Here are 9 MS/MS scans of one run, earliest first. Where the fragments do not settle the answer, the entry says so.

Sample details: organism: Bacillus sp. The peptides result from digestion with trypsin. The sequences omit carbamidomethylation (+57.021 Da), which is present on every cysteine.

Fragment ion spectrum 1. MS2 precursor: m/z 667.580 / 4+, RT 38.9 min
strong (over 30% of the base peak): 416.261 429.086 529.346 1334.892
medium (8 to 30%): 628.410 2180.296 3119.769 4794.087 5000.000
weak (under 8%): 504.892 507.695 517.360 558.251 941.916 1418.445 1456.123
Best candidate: SAYQAM[Oxidation]QERHQSKDEYAVIAIGR
Confidence: 60%
Ions assigned: 416.261 y4 | 529.346 y5 | 628.410 y6

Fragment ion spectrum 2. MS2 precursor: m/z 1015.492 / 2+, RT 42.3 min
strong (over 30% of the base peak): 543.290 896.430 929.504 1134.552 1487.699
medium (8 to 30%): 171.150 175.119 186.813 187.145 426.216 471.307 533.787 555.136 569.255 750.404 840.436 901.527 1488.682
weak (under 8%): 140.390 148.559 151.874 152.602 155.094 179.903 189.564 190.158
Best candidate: LTGRDPEHIDVVEAYCR
Confidence: 90%
PTMs: only the fixed ones; Matched intensity: 52%; Backbone bonds with an ion: 4 of 16
Ions assigned: 175.119 y1 | 569.255 y4 | 896.430 y7 | 1487.699 y12 | 543.290 b5 | 1134.552 b10 | 187.145 a2

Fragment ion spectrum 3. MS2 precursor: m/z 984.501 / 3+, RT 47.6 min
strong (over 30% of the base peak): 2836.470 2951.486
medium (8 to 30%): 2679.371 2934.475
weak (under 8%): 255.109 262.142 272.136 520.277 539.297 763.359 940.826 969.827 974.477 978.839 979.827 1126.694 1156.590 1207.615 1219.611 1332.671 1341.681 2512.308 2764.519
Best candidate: DRPAVTYNGQSWTYGELNAKANRLAR
Confidence: 90%
PTMs: none; Matched intensity: 34%; Backbone bonds with an ion: 7 of 25
Ions assigned: 1126.694 y10 | 1156.590 y20^2 | 2512.308 y22 | 2836.470 y25 | 272.136 b2 | 539.297 b5 | 974.477 b9 | 255.109 b2-NH3 | 978.839 precursor-NH3^3

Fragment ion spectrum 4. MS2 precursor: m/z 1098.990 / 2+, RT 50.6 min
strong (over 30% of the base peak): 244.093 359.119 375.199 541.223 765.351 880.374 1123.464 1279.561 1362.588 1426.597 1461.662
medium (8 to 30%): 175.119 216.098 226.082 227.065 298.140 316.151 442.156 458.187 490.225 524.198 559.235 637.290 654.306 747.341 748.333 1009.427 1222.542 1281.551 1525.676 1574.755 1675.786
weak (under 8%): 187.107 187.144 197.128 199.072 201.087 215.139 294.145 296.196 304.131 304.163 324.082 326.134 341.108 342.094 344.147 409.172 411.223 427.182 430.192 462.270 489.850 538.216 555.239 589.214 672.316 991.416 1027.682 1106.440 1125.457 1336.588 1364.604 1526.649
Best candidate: NEDVTIVM[Oxidation]GVNEDQFDAER
Confidence: 99%
PTMs: oxidation on M8; Matched intensity: 89%; Backbone bonds with an ion: 17 of 18
Ions assigned: 175.119 y1 | 304.163 y2 | 375.199 y3 | 490.225 y4 | 637.290 y5 | 765.351 y6 | 880.374 y7 | 1009.427 y8 | 1123.464 y9 | 1222.542 y10 | 1279.561 y11 | 1426.597 y12 | 1525.676 y13 | 244.093 b2 | 359.119 b3 | 458.187 b4 | 559.235 b5 | 672.316 b6 | 747.341 y6-H2O | 748.333 y6-NH3 | 991.416 y8-H2O | 1106.440 y9-NH3 | 1362.588 y12-CH4SO | 1461.662 y13-CH4SO | 1675.786 y15-CH4SO | 226.082 b2-H2O | 227.065 b2-NH3 | 341.108 b3-H2O | 342.094 b3-NH3 | 541.223 b5-H2O | 654.306 b6-H2O | 216.098 a2 | 430.192 a4 | 187.144 internal TI-CO | 197.128 internal TI-H2O | 201.087 internal AE | 215.139 internal TI | 298.140 internal DVT-H2O | 304.131 internal VM[Oxidation]G | 316.151 internal DVT | 326.134 internal EDV-H2O | 344.147 internal EDV

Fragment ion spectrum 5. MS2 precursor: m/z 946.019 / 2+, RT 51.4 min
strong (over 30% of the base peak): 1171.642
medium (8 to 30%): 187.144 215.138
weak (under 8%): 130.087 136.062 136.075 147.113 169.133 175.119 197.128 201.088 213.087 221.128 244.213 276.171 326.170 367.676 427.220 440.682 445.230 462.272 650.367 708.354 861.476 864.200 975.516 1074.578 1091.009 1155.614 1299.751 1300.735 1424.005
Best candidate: TLETFKPVNSGTLASLGR
Confidence: 90%
PTMs: none; Matched intensity: 81%; Backbone bonds with an ion: 8 of 17
Ions assigned: 175.119 y1 | 861.476 y9 | 975.516 y10 | 1074.578 y11 | 1171.642 y12 | 1299.751 y13 | 650.367 y13^2 | 215.138 b2 | 445.230 b4 | 197.128 b2-H2O | 326.170 b3-H2O | 427.220 b4-H2O | 187.144 a2 | 276.171 internal FK

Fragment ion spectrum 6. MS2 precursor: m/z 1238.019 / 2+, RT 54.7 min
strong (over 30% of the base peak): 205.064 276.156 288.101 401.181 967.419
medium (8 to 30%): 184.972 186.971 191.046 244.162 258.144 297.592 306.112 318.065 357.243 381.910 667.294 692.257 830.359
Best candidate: M[Oxidation]GTIVCQDCNEAIHYFEDEK
Confidence: 90%
PTMs: oxidation on M1; Matched intensity: 76%; Backbone bonds with an ion: 6 of 19
Ions assigned: 276.156 y2 | 667.294 y5 | 830.359 y6 | 967.419 y7 | 205.064 b2 | 306.112 b3 | 258.144 y2-H2O | 288.101 b3-H2O | 401.181 b4-H2O

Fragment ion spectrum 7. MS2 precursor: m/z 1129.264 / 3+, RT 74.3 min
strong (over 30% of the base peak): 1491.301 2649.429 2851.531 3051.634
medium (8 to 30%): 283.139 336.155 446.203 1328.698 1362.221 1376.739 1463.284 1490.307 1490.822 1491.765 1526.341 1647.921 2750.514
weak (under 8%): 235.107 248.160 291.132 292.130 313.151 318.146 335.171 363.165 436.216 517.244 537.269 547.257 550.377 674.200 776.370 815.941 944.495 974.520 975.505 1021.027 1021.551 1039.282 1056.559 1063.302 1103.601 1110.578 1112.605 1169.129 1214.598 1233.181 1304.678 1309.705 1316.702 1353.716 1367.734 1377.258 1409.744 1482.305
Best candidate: TAYAGATTGQQLLYALDEQVRRYEVAGLVTK
Confidence: 60%
Ions assigned: 248.160 y2 | 1647.921 y14 | 2649.429 y23 | 2750.514 y24 | 2851.531 y25 | 1490.307 y27^2 | 336.155 b3 | 815.941 y14-NH3^2 | 1103.601 y19-NH3^2 | 1316.702 y23-NH3^2 | 318.146 b3-H2O | 446.203 b5-H2O | 517.244 b6-H2O | 235.107 internal AY | 292.130 internal YAG | 363.165 internal AYAG | 1490.822 y27^2 13C

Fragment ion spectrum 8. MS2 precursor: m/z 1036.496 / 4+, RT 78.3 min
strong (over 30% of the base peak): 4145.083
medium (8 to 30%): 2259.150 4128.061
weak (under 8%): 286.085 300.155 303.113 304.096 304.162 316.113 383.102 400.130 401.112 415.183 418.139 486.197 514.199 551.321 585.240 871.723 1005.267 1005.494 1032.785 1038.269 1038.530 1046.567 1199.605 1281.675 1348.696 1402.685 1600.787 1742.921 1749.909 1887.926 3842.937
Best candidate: NGMDLADEVGDETTGDMLLAIHQNIEKHNWMLKAYLG
Confidence: 60%
Ions assigned: 551.321 y5 | 303.113 b3 | 418.139 b4 | 286.085 b3-NH3 | 400.130 b4-H2O | 401.112 b4-NH3 | 514.199 b5-NH3 | 585.240 b6-NH3

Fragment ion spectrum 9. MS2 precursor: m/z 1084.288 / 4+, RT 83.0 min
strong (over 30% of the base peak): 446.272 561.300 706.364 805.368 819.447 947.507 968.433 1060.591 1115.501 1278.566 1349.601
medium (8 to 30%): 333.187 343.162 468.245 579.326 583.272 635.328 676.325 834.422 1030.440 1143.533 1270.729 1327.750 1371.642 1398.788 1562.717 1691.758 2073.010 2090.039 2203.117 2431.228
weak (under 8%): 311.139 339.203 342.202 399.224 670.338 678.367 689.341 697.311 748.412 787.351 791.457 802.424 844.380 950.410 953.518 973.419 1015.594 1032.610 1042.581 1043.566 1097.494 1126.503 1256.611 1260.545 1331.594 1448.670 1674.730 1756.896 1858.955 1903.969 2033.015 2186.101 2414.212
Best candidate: LQANAHAIQLPIGAEDNFEGIIDLVENVAYFYEDDLGTR
Confidence: 99%
PTMs: none; Matched intensity: 90%; Backbone bonds with an ion: 27 of 38
Ions assigned: 333.187 y3 | 446.272 y4 | 561.300 y5 | 676.325 y6 | 805.368 y7 | 968.433 y8 | 1115.501 y9 | 1278.566 y10 | 1349.601 y11 | 1448.670 y12 | 1562.717 y13 | 1691.758 y14 | 635.328 b6 | 706.364 b7 | 819.447 b8 | 947.507 b9 | 1060.591 b10 | 579.326 b11^2 | 1270.729 b12 | 1327.750 b13 | 1398.788 b14 | 1756.896 b17 | 1903.969 b18 | 2033.015 b19 | 2090.039 b20 | 2203.117 b21 | 2431.228 b23 | 787.351 y7-H2O | 1097.494 y9-H2O | 1260.545 y10-H2O | 1331.594 y11-H2O | 1674.730 y14-NH3 | 689.341 b7-NH3 | 802.424 b8-NH3 | 1042.581 b10-H2O | 1043.566 b10-NH3 | 2073.010 b20-NH3 | 2186.101 b21-NH3 | 2414.212 b23-NH3 | 678.367 a7 | 791.457 a8 | 311.139 internal YF | 339.203 internal QLP | 342.202 internal IID | 343.162 internal VEN | 399.224 internal GIID | 468.245 internal PIGAE | 583.272 internal PIGAED